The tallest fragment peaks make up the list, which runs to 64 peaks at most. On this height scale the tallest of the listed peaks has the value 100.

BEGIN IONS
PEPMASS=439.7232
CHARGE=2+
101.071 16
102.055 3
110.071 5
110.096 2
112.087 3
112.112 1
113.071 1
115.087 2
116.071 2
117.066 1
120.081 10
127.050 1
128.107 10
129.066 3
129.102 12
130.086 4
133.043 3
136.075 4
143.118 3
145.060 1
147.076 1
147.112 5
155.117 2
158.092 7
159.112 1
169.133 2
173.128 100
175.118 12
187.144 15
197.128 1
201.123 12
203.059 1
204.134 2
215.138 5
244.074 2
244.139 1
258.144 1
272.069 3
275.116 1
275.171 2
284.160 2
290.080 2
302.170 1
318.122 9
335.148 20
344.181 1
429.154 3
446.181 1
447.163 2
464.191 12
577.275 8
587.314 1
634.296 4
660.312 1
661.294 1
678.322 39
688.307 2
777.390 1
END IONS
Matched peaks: 175.118 y1 +R; 335.148 y2 +C(cam); 464.191 y3 +E; 577.275 y4 +I; 678.322 y5 +T; 777.390 y6 +V; 201.123 b2 +TV; 302.170 b3 +T; 158.092 y1-NH3; 318.122 y2-NH3; 446.181 y3-H2O; 447.163 y3-NH3; 660.312 y5-H2O; 661.294 y5-NH3; 284.160 b3-H2O; 173.128 a2; 187.144 int TI-CO; 197.128 int TI-H2O; 215.138 int TI; 272.069 int EC(cam)-H2O; 290.080 int EC(cam); 344.181 int TIE; 102.055 Imm-E; 112.087 Imm-R-NH3; 133.043 Imm-C(cam)
Shortlist:
* TVTIEC(cam)R (secure)
Modified residues: carbamidomethylation on C6
Formula: C35H63N11O13S
Error: -1.0 ppm
Cleavages seen: 6 of 6
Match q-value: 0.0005
Precursor neutral mass: 877.432 Da
Residues the ladder does not order: none

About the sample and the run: Species of origin: Rattus norvegicus. The proteins underwent trypsin digestion.